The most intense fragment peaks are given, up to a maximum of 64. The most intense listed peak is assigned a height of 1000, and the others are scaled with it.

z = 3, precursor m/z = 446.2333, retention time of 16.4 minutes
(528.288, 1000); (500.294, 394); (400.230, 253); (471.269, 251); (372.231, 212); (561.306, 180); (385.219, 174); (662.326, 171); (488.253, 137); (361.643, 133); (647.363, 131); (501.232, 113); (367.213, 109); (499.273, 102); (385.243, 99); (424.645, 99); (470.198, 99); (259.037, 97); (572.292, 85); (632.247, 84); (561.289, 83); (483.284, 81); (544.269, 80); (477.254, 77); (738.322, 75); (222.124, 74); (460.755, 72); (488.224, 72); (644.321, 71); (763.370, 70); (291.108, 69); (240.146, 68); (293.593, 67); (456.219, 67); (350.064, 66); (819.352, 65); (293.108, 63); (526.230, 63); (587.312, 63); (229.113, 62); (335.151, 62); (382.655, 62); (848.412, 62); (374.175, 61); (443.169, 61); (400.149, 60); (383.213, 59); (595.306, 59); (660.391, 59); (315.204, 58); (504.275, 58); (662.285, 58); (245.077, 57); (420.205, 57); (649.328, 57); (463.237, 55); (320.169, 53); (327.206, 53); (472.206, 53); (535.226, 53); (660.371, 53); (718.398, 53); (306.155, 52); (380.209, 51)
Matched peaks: 385.219 (y3 +THK), 662.326 (y5 +YN), 400.230 (b4), 471.269 (b5 +A), 528.288 (b6 +G), 367.213 (y3-18), 644.321 (y5-18), 848.412 (y7-18), 500.294 (a6), 526.230 (int(FYNT))
Assignment: RVSGAGFYNTHK
Chance of being right: 0.90
Runners-up: none found
Mods: none
Formula: C59H89N19O17
Calculated monoisotopic mass: 1335.6684 Da
Precursor error: +7.2 ppm
Intensity explained: 38%
Bond coverage: 5 of 11
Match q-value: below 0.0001

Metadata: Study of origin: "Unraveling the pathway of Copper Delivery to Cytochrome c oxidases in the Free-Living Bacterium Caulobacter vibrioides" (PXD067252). Biological source: Caulobacter vibrioides NA1000. The sample: strain: NA1000; material: whole cells. The sample was digested using trypsin. Tandem mass spectra were obtained on timsTOF Pro.